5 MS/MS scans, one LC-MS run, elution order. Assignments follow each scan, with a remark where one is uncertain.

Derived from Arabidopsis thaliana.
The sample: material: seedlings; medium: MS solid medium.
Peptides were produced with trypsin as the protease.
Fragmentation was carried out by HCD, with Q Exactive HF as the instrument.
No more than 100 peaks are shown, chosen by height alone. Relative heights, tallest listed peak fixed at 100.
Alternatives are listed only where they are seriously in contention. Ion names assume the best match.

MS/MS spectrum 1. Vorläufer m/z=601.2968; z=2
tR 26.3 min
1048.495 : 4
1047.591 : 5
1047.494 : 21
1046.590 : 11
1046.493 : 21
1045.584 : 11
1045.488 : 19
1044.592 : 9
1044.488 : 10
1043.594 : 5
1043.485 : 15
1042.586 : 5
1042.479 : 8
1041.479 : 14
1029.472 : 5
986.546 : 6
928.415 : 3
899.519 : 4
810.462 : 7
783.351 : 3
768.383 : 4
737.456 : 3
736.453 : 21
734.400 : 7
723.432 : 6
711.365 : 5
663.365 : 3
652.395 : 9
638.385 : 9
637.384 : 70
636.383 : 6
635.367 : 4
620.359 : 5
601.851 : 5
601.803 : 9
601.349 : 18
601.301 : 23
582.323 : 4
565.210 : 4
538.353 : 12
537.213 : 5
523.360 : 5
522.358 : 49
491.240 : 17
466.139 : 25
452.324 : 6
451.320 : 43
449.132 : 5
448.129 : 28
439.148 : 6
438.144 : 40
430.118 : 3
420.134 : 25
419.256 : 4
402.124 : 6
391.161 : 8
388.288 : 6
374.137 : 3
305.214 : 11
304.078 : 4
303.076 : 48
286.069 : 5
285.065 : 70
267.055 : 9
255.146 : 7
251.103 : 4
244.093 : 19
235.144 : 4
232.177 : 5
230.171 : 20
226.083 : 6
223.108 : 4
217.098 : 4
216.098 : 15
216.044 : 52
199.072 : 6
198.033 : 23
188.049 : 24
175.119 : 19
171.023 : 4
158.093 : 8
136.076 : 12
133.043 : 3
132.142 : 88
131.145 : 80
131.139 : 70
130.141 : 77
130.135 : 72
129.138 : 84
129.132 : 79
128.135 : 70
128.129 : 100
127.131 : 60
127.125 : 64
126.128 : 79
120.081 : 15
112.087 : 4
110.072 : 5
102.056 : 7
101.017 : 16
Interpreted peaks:
128.129 → reporter ion
132.142 → reporter ion
129.138 → reporter ion
131.145 → reporter ion
129.132 → reporter ion
126.128 → reporter ion
130.141 → reporter ion
130.135 → reporter ion
128.135 → reporter ion
131.139 → reporter ion
127.125 → reporter ion
127.131 → reporter ion
601.301 → parent++
175.119 → y1
491.240 → y4
136.076 → imm(Y)
305.214 → whole tag
601.803 → parent++ M+1
158.093 → y1-NH3
102.056 → imm(E)
711.365 → b3
112.087 → imm(R-NH3)
582.323 → b2
419.256 → b1
768.383 → b4
133.043 → imm(C(cam))
928.415 → b5
783.351 → y6
Best hit: (+304.21)-NYEGC(+57.02)VR (prob. 80%)
Measured neutral mass: 1200.579 Da

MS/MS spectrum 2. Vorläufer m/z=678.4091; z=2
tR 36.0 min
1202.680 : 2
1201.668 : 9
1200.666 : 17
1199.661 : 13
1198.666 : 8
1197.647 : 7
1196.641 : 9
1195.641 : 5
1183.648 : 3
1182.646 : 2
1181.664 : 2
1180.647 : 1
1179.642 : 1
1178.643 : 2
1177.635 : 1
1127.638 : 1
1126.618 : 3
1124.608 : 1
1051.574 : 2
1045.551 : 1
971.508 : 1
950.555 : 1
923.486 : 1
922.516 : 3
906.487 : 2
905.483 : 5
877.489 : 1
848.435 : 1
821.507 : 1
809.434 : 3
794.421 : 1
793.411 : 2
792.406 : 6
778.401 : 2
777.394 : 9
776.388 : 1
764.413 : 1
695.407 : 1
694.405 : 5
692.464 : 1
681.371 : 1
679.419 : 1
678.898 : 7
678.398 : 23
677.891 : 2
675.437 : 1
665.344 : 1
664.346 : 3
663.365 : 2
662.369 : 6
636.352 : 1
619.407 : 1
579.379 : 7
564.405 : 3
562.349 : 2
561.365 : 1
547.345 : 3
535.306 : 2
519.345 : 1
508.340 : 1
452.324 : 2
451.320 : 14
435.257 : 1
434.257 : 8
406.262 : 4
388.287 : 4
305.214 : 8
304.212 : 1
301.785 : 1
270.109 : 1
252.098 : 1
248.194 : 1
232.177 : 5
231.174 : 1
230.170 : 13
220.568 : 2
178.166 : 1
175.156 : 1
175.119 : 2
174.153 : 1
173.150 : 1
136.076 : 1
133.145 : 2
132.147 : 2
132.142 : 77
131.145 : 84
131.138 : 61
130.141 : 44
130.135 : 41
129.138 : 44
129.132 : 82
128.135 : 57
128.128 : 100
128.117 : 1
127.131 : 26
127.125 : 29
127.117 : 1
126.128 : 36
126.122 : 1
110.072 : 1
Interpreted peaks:
128.128 → reporter ion
131.145 → reporter ion
129.132 → reporter ion
132.142 → reporter ion
131.138 → reporter ion
128.135 → reporter ion
129.138 → reporter ion
130.141 → reporter ion
130.135 → reporter ion
126.128 → reporter ion
127.125 → reporter ion
127.131 → reporter ion
451.320 → y1
305.214 → whole tag
579.379 → y3
905.483 → b6
406.262 → b1
664.346 → b3
452.324 → y1 M+1
132.147 → reporter ion
535.306 → b2
133.145 → reporter ion
562.349 → y3-NH3
906.487 → b6 M+1
508.340 → y2
950.555 → y6
821.507 → y5
692.464 → y4
636.352 → a3
675.437 → y4-NH3
126.122 → reporter ion
561.365 → y3-H2O
665.344 → b3 M+1
Best hit: (+304.21)-TEEIAGK(+304.21) (prob. 30%); else (+304.21)-TEEAIGK(+304.21) (prob. 25%)
Measured neutral mass: 1354.804 Da

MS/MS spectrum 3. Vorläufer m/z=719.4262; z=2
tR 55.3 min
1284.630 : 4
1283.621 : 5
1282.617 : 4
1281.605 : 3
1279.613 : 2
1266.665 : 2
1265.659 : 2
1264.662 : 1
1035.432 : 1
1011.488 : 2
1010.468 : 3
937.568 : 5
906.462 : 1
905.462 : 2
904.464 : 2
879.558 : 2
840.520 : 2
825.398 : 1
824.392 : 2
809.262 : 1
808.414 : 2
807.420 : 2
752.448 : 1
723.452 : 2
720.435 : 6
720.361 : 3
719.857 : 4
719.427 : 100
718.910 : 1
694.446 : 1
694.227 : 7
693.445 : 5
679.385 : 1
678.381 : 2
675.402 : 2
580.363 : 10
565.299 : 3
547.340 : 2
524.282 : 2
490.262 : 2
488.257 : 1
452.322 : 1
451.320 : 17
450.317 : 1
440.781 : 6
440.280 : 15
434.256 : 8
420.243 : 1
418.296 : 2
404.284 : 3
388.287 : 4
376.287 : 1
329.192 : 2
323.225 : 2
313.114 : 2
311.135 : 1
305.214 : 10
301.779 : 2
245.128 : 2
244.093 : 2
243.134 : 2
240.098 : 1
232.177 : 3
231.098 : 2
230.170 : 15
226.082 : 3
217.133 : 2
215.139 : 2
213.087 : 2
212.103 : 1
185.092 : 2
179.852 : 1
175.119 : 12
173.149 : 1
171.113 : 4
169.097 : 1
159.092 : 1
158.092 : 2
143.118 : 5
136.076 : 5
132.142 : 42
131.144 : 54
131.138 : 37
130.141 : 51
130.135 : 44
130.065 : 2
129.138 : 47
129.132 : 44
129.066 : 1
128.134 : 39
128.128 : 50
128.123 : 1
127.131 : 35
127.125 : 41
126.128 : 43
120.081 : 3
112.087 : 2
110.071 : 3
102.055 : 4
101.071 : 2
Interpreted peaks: none made
Best hit: not identified
Measured neutral mass: 1436.838 Da

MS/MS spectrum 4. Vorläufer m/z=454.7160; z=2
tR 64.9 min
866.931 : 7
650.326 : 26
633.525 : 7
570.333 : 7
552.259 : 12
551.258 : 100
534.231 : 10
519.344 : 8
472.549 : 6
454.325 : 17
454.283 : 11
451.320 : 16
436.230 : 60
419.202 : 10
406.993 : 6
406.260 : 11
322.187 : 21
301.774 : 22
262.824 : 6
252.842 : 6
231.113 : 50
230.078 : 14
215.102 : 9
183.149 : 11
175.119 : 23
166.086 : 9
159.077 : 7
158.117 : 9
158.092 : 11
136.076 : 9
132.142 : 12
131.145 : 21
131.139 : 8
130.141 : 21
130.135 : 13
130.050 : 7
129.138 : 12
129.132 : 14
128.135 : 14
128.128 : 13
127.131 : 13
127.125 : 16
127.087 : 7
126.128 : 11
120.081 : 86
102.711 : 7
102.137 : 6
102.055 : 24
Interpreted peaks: none made
Best hit: unknown
Measured neutral mass: 907.417 Da

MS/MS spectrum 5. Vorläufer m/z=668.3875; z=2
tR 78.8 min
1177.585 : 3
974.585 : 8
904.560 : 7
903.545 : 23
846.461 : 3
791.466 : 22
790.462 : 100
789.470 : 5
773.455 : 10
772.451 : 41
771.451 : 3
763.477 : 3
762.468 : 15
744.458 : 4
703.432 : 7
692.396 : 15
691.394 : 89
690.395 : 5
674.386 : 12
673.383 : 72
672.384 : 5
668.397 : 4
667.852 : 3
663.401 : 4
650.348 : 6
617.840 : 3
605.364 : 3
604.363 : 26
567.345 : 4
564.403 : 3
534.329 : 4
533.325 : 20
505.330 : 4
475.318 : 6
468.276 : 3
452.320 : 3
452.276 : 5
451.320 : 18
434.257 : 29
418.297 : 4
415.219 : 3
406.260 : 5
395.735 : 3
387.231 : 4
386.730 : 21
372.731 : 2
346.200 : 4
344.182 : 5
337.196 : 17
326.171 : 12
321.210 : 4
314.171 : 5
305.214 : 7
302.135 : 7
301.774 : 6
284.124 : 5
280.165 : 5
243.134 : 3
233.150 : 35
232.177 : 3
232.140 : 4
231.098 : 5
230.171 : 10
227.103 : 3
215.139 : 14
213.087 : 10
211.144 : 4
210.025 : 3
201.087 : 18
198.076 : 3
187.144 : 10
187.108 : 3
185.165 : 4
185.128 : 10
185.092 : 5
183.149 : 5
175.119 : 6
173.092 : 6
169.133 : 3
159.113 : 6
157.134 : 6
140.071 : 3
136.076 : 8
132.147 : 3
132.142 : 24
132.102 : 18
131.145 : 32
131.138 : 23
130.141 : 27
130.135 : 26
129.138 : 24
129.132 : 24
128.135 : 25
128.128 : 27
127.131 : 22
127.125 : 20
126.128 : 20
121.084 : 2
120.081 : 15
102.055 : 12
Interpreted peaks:
790.462 → b5
691.394 → b4
673.383 → b4-H2O
772.451 → b5-H2O
233.150 → y2
131.145 → reporter ion
434.257 → b1
130.141 → reporter ion
128.128 → reporter ion
130.135 → reporter ion
604.363 → b3
128.135 → reporter ion
129.132 → reporter ion
129.138 → reporter ion
132.142 → reporter ion
131.138 → reporter ion
903.545 → b6
791.466 → b5 M+1
127.131 → reporter ion
533.325 → b2
126.128 → reporter ion
127.125 → reporter ion
201.087 → AE internal
692.396 → b4 M+1
762.468 → a5
215.139 → y2-H2O
674.386 → b4-H2O M+1
102.055 → imm(E)
185.128 → IA internal
213.087 → ET-H2O internal
773.455 → b5-H2O M+1
974.585 → b7
305.214 → whole tag
302.135 → AET internal
157.134 → IA-CO internal
159.113 → SV-CO internal
173.092 → AE-CO internal
231.098 → ET internal
284.124 → AET-H2O internal
314.171 → IAE internal
406.260 → a1
344.182 → y3-H2O
663.401 → a4
505.330 → a2
534.329 → b2 M+1
415.219 → y4-H2O
132.147 → reporter ion
763.477 → a5 M+1
605.364 → b3 M+1
187.108 → SV internal
Best hit: (+304.21)-EVASVIAETI (prob. 98%)
Cleavages seen: 8 of 9; Measured neutral mass: 1334.760 Da; Residues the ladder does not order: T9-I10